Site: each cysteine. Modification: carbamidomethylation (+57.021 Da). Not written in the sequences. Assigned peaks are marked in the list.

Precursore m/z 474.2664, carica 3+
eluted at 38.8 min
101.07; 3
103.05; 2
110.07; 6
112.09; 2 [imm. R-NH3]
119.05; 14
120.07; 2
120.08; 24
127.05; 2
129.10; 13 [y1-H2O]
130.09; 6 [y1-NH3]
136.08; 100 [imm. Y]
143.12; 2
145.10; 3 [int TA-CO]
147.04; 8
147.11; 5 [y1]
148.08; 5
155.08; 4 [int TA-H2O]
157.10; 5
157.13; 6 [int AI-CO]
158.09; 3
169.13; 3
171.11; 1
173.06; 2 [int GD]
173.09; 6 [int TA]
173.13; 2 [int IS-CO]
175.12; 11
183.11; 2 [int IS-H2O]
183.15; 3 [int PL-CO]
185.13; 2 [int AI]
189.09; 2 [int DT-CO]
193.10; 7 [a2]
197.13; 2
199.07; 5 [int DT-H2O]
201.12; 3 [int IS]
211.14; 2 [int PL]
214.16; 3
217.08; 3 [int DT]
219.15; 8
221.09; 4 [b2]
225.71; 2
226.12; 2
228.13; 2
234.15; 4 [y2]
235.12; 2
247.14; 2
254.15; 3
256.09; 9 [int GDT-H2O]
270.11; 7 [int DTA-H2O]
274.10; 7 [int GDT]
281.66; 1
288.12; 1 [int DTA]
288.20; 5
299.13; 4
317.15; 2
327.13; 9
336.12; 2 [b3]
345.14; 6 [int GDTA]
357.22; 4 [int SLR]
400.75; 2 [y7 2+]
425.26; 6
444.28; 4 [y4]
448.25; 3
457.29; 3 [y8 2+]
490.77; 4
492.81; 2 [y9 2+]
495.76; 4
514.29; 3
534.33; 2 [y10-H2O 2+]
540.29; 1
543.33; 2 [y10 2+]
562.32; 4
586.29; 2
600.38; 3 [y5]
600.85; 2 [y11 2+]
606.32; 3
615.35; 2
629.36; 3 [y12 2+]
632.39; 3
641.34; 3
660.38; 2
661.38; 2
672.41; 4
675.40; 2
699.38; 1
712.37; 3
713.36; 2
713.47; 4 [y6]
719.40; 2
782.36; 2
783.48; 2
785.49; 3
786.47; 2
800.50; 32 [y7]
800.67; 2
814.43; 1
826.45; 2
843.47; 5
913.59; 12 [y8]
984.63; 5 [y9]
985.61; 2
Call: YGDTAISLRPLSK
Match probability: 0.99
Other candidates: none found
Mods: none | Molecular formula: C63H105N17O20 | Calculated mass: 1419.7722 Da | Precursor error: +3.6 ppm | Observed mass: 1419.777 Da

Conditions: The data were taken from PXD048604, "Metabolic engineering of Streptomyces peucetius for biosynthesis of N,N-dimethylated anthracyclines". Organism(s): Streptomyces peucetius subsp. caesius. Proteolysis: trypsin. Spectra were acquired by HCD fragmentation; the instrument was Q Exactive HF.